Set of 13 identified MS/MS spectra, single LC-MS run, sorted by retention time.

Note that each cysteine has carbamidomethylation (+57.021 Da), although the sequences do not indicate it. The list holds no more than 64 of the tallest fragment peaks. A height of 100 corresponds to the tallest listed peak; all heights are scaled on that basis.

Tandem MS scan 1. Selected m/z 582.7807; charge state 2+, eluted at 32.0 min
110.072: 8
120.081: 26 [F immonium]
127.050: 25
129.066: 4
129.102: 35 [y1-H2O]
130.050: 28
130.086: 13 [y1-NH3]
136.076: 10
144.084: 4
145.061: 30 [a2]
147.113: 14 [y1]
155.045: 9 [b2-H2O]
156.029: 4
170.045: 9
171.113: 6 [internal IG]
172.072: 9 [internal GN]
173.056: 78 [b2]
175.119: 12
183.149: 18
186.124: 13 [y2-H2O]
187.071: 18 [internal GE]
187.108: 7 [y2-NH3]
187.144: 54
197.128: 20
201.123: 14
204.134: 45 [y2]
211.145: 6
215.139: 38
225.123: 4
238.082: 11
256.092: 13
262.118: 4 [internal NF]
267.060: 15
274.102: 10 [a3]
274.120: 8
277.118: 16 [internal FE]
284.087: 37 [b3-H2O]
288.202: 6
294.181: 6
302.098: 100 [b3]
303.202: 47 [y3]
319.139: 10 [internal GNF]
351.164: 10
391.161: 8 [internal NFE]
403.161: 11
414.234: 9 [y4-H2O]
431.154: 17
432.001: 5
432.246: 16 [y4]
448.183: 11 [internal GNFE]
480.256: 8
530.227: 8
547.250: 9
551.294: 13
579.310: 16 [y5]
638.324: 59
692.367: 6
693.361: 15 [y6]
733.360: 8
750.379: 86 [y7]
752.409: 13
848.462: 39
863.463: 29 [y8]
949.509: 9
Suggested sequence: DGEIGNFEVGK (confidence 99%)
Precursor mass error: +0.8 ppm

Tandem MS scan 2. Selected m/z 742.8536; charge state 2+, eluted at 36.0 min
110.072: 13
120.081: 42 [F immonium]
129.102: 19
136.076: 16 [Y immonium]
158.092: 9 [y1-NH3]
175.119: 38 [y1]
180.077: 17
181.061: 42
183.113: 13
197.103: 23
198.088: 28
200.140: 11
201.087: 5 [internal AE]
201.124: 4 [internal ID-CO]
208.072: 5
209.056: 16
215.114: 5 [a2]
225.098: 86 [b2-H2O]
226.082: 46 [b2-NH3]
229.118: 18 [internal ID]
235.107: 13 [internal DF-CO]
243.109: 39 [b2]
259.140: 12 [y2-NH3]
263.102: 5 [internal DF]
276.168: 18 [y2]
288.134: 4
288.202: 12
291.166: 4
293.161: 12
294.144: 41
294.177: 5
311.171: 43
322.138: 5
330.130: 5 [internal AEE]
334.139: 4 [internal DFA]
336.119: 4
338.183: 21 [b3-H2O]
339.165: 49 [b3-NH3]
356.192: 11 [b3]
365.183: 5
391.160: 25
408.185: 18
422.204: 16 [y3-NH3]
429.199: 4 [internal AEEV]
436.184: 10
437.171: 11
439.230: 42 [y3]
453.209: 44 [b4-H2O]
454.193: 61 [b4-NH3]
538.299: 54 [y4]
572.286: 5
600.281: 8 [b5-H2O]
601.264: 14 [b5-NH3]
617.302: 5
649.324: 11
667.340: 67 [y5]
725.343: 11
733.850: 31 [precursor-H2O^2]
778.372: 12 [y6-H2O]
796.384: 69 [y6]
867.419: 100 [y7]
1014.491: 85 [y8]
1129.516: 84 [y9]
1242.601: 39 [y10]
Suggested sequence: QNIDFAEEVYTR (confidence 99%)
Precursor mass error: -1.1 ppm

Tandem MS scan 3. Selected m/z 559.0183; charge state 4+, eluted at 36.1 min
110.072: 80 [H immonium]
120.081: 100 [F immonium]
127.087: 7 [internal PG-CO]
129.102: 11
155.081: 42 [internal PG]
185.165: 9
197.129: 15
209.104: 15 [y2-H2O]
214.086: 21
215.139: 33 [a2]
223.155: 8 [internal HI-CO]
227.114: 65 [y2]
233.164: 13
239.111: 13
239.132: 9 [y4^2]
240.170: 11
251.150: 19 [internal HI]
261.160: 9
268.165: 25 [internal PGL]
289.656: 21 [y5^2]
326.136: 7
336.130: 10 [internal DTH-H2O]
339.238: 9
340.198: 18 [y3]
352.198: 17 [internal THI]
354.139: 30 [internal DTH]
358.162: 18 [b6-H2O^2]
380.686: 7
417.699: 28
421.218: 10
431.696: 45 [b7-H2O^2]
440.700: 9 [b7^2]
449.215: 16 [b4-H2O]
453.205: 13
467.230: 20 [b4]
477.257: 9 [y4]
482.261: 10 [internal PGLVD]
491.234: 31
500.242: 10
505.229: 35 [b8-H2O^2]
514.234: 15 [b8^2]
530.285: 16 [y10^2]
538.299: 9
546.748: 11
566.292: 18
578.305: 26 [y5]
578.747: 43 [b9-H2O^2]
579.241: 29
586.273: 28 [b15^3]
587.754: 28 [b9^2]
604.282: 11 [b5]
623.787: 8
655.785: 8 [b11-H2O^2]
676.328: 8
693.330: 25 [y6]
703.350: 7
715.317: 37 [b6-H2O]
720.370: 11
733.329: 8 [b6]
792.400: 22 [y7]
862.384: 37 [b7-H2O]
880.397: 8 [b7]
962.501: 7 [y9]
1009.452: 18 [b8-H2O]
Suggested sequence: ELSHHEFFM(ox)PGLVDTHIHA (confidence 99%)
Precursor mass error: +0.8 ppm

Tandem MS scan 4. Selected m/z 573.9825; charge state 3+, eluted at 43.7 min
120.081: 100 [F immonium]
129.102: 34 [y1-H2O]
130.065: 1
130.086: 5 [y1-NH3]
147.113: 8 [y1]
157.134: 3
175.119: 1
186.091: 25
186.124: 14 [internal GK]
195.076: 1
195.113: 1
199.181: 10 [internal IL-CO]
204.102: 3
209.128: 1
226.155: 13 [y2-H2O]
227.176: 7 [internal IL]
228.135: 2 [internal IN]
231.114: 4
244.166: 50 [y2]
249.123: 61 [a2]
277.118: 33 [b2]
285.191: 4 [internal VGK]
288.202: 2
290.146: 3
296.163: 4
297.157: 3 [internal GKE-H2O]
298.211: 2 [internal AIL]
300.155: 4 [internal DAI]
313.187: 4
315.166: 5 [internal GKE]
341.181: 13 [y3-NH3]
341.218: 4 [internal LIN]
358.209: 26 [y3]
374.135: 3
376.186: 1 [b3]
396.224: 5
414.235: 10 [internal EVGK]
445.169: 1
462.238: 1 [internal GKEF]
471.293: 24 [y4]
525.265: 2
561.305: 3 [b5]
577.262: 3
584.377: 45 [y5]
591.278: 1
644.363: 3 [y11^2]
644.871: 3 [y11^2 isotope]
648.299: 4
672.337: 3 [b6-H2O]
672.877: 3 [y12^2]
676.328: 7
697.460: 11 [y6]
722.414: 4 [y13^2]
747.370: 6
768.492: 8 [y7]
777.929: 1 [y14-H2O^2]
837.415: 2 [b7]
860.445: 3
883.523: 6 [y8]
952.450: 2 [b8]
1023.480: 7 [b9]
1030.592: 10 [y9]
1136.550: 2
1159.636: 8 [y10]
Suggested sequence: FEVGKEFDAILINPK (confidence 99%)
Precursor mass error: +0.8 ppm

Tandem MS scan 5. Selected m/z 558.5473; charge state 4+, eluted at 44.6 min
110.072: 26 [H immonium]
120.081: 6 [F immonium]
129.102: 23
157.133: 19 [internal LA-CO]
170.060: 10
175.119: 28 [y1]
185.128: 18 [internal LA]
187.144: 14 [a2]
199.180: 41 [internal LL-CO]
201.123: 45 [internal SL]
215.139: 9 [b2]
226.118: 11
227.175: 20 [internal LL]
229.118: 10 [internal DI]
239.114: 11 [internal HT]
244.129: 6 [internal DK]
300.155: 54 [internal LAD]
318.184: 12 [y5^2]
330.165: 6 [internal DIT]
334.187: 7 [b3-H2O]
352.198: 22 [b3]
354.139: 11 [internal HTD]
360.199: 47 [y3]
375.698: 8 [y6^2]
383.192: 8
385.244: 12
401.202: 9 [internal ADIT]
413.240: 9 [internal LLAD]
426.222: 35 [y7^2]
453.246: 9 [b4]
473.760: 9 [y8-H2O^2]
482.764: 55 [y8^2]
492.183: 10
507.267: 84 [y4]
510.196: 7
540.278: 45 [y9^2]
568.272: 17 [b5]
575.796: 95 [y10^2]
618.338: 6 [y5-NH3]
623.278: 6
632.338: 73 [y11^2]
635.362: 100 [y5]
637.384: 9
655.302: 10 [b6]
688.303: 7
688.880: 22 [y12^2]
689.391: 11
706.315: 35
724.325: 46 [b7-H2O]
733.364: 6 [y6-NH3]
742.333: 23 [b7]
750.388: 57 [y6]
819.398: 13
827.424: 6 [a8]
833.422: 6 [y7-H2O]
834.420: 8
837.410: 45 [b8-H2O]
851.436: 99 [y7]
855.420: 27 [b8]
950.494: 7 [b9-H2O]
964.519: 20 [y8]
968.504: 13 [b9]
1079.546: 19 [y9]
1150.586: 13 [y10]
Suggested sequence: TIHTDSSLLLADITDKFGQR (confidence 99%)
Precursor mass error: +0.3 ppm

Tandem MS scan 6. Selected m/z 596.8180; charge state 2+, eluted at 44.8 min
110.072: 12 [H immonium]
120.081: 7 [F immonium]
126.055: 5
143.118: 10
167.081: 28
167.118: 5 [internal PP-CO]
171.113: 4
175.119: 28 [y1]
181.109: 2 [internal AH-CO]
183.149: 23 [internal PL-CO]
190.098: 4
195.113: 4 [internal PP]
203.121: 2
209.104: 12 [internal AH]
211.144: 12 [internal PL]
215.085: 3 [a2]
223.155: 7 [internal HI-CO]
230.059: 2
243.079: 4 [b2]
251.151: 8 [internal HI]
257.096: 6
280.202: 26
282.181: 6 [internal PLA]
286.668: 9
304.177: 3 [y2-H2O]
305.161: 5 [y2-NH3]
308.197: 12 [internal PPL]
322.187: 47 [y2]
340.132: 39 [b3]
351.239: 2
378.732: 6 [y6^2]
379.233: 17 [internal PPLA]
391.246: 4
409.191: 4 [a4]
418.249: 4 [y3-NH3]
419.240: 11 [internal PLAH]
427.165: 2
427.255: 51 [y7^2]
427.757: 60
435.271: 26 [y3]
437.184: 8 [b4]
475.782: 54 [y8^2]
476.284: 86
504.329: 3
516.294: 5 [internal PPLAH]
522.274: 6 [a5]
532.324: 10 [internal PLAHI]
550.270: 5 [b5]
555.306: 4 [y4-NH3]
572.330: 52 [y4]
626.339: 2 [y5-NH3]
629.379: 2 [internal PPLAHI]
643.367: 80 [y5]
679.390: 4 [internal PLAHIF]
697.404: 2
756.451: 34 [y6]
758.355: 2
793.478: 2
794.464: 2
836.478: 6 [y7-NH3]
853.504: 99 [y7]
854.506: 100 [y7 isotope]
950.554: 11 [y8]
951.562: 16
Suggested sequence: (pyro)-QMPPLAHIFR (confidence 99%)
Precursor mass error: -0.7 ppm

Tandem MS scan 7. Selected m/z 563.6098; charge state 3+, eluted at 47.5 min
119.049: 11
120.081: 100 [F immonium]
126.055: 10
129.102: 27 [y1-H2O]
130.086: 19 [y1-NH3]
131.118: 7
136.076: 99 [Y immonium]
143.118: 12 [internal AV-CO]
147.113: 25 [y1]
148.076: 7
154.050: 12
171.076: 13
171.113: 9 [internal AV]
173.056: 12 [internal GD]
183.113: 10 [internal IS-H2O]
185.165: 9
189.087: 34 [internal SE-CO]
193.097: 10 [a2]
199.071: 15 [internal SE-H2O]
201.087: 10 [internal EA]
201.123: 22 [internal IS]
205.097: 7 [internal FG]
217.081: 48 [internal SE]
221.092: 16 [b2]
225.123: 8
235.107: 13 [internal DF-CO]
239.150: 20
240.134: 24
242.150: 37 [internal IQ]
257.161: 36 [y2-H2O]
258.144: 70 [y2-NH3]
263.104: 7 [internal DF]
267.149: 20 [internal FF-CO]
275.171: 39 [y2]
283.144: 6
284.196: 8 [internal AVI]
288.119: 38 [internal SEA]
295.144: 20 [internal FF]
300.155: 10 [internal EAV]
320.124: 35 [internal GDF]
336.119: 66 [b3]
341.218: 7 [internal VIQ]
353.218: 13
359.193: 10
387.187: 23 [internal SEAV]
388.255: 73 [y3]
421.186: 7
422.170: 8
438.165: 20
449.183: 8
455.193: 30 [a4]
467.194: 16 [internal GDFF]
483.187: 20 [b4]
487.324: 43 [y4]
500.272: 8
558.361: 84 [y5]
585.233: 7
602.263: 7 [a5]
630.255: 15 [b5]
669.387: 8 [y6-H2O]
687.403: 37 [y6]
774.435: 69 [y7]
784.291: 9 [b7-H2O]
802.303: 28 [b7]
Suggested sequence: YGDFFGDISEAVIQK (confidence 99%)
Precursor mass error: -1.1 ppm

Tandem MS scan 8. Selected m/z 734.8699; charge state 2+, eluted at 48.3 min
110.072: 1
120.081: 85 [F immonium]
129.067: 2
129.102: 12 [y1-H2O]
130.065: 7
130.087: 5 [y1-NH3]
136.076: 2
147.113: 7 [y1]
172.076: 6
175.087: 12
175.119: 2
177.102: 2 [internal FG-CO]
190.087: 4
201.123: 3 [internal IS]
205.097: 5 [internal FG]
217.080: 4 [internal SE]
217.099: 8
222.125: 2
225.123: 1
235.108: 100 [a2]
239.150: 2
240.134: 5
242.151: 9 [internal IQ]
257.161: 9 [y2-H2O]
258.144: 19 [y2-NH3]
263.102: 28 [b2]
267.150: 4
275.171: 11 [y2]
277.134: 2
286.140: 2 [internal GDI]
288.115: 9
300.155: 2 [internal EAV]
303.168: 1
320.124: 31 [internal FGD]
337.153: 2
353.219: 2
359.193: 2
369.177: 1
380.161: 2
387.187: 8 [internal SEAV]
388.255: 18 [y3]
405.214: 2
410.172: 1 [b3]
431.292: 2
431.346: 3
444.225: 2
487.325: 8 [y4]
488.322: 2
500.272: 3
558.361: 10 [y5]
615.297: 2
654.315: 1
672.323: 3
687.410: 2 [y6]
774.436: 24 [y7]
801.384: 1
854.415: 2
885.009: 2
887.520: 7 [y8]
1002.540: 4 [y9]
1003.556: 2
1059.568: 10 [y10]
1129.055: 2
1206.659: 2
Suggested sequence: DFFGDISEAVIQK (confidence 99%)
Precursor mass error: +0.5 ppm

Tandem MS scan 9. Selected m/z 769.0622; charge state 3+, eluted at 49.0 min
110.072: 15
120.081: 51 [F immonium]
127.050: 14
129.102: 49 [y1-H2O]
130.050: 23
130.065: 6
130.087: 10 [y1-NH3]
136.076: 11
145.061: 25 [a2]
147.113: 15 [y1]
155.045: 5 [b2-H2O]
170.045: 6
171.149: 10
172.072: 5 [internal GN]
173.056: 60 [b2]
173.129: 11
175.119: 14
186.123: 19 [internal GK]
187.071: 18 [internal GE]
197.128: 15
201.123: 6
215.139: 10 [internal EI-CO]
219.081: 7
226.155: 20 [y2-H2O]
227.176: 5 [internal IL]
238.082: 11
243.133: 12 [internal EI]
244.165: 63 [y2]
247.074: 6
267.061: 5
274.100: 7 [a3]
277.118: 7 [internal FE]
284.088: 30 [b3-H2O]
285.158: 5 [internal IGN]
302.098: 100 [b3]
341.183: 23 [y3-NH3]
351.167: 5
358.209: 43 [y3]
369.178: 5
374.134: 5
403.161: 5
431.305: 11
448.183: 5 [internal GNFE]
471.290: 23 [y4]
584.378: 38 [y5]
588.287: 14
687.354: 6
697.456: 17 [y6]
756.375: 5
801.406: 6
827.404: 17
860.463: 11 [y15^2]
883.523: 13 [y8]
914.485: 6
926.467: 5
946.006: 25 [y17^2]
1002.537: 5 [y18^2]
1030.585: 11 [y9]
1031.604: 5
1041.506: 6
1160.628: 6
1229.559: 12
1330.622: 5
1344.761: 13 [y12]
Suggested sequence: DGEIGNFEVGKEFDAILINPK (confidence 99%)
Precursor mass error: +0.4 ppm

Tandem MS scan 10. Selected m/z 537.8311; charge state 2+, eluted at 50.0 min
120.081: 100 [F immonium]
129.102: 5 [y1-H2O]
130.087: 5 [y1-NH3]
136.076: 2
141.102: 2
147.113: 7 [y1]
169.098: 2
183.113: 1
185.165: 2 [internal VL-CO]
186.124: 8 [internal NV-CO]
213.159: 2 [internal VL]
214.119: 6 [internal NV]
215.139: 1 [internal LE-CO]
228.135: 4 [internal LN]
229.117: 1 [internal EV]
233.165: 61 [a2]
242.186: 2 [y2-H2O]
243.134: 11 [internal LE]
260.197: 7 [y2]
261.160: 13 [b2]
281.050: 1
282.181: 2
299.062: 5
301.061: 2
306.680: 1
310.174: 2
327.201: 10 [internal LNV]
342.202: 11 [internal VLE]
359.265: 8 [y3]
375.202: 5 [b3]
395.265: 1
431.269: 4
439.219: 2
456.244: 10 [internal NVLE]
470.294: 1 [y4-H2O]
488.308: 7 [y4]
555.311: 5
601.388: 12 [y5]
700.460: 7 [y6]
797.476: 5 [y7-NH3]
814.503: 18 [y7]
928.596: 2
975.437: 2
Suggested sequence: FLNVLEVLK (confidence 99%)
Precursor mass error: -0.8 ppm

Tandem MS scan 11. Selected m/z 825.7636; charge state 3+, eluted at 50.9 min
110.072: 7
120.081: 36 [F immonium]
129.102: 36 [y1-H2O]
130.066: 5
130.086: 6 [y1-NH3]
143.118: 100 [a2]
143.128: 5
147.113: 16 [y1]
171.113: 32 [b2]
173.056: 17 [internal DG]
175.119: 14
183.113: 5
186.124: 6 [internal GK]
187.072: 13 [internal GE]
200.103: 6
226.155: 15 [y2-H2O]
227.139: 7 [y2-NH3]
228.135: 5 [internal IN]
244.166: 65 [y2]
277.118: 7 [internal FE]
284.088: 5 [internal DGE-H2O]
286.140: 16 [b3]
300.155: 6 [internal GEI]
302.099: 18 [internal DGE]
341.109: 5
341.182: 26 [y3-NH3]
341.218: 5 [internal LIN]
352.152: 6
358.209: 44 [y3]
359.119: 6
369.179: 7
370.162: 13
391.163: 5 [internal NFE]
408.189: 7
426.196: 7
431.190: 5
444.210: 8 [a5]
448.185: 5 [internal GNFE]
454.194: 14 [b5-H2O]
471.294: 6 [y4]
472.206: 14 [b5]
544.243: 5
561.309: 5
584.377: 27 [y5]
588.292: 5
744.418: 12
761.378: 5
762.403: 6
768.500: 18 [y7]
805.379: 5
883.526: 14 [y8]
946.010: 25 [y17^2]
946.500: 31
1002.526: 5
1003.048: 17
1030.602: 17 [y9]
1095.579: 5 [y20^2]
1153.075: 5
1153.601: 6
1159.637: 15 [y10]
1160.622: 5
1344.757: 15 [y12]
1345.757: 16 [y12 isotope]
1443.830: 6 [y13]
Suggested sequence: GLDGEIGNFEVGKEFDAILINPK (confidence 99%)
Precursor mass error: -0.1 ppm

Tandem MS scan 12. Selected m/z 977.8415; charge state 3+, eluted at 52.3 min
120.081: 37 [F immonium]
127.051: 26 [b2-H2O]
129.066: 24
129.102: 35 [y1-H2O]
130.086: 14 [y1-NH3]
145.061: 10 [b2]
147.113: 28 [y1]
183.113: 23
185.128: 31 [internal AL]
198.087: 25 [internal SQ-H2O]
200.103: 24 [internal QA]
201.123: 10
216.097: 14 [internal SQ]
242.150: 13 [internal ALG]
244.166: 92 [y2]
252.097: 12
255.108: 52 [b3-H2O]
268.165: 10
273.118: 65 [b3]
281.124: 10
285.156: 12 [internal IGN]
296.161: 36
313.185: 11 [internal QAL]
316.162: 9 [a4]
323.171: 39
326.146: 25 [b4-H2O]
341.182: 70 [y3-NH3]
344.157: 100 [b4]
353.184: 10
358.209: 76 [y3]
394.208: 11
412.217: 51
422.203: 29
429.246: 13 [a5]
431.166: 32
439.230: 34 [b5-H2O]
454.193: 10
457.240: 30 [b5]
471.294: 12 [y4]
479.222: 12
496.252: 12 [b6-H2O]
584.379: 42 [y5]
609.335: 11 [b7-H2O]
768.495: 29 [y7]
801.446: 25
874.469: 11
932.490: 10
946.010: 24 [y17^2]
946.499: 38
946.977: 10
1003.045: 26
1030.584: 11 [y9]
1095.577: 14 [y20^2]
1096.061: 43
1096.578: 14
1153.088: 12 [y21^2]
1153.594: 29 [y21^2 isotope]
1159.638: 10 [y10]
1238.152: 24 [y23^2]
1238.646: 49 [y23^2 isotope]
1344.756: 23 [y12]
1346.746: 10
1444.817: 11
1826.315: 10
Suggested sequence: GSQALGLDGEIGNFEVGKEFDAILINPK (confidence 99%)
Precursor mass error: +0.0 ppm

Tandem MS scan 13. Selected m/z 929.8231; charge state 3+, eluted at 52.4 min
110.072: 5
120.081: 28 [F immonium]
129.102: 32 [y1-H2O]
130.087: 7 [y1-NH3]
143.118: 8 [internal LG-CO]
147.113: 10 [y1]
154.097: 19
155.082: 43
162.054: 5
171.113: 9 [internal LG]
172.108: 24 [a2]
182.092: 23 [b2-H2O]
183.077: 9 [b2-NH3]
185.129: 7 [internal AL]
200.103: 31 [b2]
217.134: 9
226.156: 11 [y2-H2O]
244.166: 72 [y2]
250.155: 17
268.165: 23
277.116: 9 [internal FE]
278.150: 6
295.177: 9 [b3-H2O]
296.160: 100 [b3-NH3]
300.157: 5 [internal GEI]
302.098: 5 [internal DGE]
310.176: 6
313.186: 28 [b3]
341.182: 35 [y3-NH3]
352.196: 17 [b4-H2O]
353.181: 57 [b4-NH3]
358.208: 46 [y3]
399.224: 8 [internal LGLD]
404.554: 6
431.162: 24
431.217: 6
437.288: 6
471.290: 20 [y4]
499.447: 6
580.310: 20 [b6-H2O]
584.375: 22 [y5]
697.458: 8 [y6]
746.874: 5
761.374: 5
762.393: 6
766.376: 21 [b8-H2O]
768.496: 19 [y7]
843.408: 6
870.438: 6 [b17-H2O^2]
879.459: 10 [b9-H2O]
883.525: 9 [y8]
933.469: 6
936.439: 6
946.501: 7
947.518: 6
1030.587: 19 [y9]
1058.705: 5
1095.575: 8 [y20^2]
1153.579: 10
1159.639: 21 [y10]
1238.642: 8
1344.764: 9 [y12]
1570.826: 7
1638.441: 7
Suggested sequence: QALGLDGEIGNFEVGKEFDAILINPK (confidence 99%)
Precursor mass error: -0.6 ppm

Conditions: The sample material stems from Homo sapiens. Fragmentation used: HCD.